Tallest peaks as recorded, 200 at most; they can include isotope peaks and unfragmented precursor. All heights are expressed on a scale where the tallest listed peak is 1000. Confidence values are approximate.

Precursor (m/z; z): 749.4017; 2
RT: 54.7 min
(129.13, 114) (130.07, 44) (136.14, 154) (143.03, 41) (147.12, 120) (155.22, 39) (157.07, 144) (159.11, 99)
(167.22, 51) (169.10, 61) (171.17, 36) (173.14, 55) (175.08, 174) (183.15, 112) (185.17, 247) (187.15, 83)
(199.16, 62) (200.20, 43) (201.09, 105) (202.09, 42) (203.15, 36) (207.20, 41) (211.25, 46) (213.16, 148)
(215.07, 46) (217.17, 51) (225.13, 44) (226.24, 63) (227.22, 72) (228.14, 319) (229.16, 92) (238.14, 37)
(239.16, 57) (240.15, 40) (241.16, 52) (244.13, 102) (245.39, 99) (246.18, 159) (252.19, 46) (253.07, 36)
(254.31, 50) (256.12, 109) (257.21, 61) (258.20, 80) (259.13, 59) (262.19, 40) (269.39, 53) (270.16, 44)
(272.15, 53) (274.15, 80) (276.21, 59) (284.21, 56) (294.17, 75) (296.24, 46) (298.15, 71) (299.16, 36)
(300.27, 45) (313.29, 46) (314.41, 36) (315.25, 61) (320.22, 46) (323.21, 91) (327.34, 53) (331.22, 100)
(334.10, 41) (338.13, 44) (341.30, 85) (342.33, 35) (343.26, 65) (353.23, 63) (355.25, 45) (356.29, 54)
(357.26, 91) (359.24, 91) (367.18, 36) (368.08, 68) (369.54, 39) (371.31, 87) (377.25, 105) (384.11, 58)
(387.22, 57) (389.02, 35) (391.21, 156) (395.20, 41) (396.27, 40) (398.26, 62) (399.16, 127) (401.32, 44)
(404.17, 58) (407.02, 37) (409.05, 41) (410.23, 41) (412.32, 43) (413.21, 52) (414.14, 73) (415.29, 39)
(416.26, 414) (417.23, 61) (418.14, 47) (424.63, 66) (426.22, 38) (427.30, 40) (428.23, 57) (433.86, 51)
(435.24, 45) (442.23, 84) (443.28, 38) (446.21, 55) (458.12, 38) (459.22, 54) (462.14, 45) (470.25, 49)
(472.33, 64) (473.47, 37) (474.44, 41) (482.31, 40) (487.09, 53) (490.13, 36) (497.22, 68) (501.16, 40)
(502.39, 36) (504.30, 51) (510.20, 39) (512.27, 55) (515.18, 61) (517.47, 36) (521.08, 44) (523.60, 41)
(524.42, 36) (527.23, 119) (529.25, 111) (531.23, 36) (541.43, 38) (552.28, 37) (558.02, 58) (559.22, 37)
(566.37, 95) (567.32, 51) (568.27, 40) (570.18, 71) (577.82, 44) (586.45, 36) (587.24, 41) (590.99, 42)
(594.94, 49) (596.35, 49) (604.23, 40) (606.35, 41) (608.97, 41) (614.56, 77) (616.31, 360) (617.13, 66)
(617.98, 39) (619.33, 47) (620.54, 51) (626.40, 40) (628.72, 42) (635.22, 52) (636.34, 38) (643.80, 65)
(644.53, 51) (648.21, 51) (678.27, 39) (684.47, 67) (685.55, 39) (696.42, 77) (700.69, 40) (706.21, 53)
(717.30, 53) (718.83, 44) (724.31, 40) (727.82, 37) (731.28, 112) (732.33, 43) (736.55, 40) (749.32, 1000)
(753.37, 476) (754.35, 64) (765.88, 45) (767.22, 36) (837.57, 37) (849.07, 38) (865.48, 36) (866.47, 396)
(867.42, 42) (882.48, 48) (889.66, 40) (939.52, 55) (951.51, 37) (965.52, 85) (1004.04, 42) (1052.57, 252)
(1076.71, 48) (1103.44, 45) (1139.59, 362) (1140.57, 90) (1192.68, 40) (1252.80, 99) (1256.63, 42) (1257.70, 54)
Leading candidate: SSALSSVLHSIPSGR
How sure: 99%
Elemental formula: C63H108N20O22
Calculated monoisotopic mass: 1496.7947 Da
Matched intensity: 29%
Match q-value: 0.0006
Taxon: Homo sapiens
Neutral mass: 1496.789 Da
Residues whose order the peaks leave open: S1-A3, P12-R15
Identified fragments: 147.12: a2, 157.07: b2-H2O or y1-H2O, 175.08: b2 or y1, 228.14: b3-H2O, 246.18: b3, 331.22: a4, 359.24: b4, 399.16: y4-NH3, 416.26: y4, 417.23: y4+i, 428.23: b5-H2O, 446.21: b5, 512.27: y5-NH3, 515.18: b6-H2O, 529.25: y5, 616.31: y6, 617.13: y6+i, 753.37: y7, 754.35: y7+i, 866.47: y8, 867.42: y8+i, 882.48: b9, 951.51: b10-H2O, 965.52: y9, 1052.57: y10, 1139.59: y11, 1140.57: y11+i

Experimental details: The biological source of the sample is Homo sapiens. Experimental condition: run type: fraction series; strain: HCCLM3; material: cultured cells; health: hepatocellular carcinoma; medium: DMEM with 10% fetal bovine serum; extract: whole-cell lysate tryptic peptides, high-pH reversed-phase fractionated; fraction: 1. Protein cleavage by trypsin. The mass spectrometer used was Q Exactive HF, with HCD as the fragmentation method. Expect fragment mass errors of up to 0.5 m/z.